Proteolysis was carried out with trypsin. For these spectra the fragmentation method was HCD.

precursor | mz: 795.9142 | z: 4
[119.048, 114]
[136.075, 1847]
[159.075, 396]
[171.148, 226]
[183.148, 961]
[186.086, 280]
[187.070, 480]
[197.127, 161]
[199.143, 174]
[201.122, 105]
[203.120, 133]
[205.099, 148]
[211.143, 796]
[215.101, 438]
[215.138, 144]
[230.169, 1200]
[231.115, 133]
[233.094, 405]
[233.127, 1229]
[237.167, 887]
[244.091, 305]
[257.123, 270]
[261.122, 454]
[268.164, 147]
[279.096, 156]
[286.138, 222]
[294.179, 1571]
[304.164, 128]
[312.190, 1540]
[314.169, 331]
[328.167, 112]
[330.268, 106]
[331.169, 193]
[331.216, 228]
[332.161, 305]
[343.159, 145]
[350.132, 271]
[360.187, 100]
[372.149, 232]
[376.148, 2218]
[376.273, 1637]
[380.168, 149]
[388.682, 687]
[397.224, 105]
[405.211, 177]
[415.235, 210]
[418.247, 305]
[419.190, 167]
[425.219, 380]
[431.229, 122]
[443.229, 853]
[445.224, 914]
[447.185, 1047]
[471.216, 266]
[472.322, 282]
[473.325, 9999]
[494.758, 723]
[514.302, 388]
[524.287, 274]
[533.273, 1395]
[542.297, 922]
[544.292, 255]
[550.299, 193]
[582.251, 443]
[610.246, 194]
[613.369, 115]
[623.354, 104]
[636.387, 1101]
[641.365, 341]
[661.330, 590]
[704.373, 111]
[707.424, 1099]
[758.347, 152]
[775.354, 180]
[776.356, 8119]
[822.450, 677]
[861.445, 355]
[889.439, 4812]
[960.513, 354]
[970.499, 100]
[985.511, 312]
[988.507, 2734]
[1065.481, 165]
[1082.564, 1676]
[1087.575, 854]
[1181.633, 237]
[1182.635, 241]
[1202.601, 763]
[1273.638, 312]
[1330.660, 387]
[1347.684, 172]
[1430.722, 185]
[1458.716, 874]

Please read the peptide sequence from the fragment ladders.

A neutral mass of 3179.628 Da follows from the precursor at m/z 795.9142 with charge 4+.

y-ion ladder, read starting at the C-terminus, from H2O plus a proton (19.018):
y1 376.273: +357.255 = K(+229.16)
y2 473.325: +97.052 = P
y3 636.387: +163.062 = Y
y4 707.424: +71.037 = A
y5 822.450: +115.026 = D
y6 985.511: +163.061 = Y
y7 1082.564: +97.053 = P
y8 1181.633: +99.069 = V
Spacing between the final y ion and MH+: 1999.00 = a gap of unknown composition

b series, N-terminal residue first, counted from a proton (1.007):
b1 331.216: +330.209 = T with the terminal +229.16
b2 418.247: +87.031 = S
b3 533.273: +115.026 = D
b4 661.330: +128.057 = Q
b5 776.356: +115.026 = D
b6 889.439: +113.083 = L/I
b7 988.507: +99.068 = V
b8 1087.575: +99.068 = V
b9 1202.601: +115.026 = D
b10 1273.638: +71.037 = A
b11 1330.660: +57.022 = G
b12 1458.716: +128.056 = Q

Joining the ladders at b 1458.716 and y 1181.633: 541.29 = a gap of unknown composition

So far the sequence reads [+229.1629]-TSDQDLVVDAGQ(541.29 Da)VPYDAYPK[+229.1629], with masses in place of the unread parts. Mass does not tell L from I, so L stands for either.

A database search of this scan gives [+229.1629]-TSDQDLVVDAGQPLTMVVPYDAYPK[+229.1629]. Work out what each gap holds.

541.29: PLTMV, 541.293 by calculation
Peptide mass: 3179.647 Da (calculated).

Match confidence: 99%
Annotated peaks: 136.075 -> immonium Y; 159.075 -> DA-CO internal; 171.148 -> VV-CO internal; 183.148 -> PL-CO internal; 186.086 -> GQ internal; 187.070 -> DA internal; 197.127 -> VP internal; 199.143 -> VV internal; 203.120 -> MV-CO internal; 205.099 -> TM-CO internal; 211.143 -> PL internal; 215.101 -> VD internal; 215.138 -> LT internal; 230.169 -> tag ion; 231.115 -> MV internal; 233.094 -> TM internal; 233.127 -> PY-CO internal; 237.167 -> y2²⁺; 244.091 -> DQ internal; 257.123 -> AGQ internal; 261.122 -> PY internal; 279.096 -> YD internal; 286.138 -> VDA internal; 294.179 -> PLT-H2O internal; 312.190 -> PLT internal; 314.169 -> VVD internal; 331.216 -> b1; 332.161 -> TMV internal; 343.159 -> VDAG internal; 350.132 -> YDA internal; 360.187 -> VPY internal; 372.149 -> DAGQ internal; 376.148 -> PYD internal; 376.273 -> y1; 418.247 -> b2; 431.229 -> TMVV internal; 443.229 -> PLTM internal; 447.185 -> PYDA internal; 473.325 -> y2; 533.273 -> b3; 542.297 -> PLTMV internal; 610.246 -> PYDAY internal; 636.387 -> y3; 641.365 -> PLTMVV internal; 661.330 -> b4; 707.424 -> y4; 758.347 -> b5-H2O; 776.356 -> b5; 822.450 -> y5; 861.445 -> a6; 889.439 -> b6; 960.513 -> a7; 970.499 -> b7-H2O; 985.511 -> y6; 988.507 -> b7; 1082.564 -> y7; 1087.575 -> b8; 1181.633 -> y8; 1182.635 -> y8 13C; 1202.601 -> b9; 1273.638 -> b10; 1330.660 -> b11; 1430.722 -> a12; 1458.716 -> b12